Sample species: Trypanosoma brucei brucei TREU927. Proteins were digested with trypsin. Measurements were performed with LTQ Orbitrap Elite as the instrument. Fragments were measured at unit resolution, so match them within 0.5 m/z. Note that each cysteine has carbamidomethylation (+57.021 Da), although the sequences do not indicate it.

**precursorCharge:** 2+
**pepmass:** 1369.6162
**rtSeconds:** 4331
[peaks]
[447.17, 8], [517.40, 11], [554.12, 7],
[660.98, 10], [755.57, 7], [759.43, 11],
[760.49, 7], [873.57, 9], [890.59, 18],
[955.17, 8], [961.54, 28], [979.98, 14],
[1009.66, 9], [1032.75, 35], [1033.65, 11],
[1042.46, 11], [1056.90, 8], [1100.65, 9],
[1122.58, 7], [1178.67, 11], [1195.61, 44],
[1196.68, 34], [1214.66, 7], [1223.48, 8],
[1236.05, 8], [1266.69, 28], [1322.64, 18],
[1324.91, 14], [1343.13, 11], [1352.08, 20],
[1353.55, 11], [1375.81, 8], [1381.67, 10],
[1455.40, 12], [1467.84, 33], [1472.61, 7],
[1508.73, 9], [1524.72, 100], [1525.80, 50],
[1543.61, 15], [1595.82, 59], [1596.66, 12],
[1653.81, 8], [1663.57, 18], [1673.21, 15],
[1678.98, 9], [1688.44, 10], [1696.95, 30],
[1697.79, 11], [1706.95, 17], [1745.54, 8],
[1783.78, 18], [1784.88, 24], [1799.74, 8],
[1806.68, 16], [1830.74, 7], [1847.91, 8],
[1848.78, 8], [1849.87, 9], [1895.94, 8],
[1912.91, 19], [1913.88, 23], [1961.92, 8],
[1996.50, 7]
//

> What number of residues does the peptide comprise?
It contains 26 residues.

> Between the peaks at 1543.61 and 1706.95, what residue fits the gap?
The two peaks differ by 163.34; this matches tyrosine (Y), residue mass 163.06.

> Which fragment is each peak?
517.40 is y5, 759.43 is y7, 873.57 is y8-NH3, 890.59 is y8, 961.54 is y9, 1032.75 is y10, 1033.65 is y10 iso1, 1042.46 is b9, 1122.58 is y22-H2O 2+, 1178.67 is y11-NH3, 1195.61 is y11, 1196.68 is y11 iso1, 1214.66 is b11, 1223.48 is y24 2+, 1266.69 is y12, 1467.84 is y14, 1472.61 is b14, 1524.72 is y15, 1525.80 is y15 iso1, 1543.61 is b15, 1595.82 is y16, 1596.66 is y16 iso1, 1696.95 is y17, 1697.79 is y17 iso1, 1706.95 is b16, 1783.78 is y18, 1784.88 is y18 iso1, 1830.74 is b18-H2O, 1895.94 is y19-NH3, 1912.91 is y19, 1913.88 is y19 iso1, 1961.92 is b19-H2O

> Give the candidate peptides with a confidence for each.
  EYIADSFESTAGSNAYAAMELAAEAR - almost certain, 99%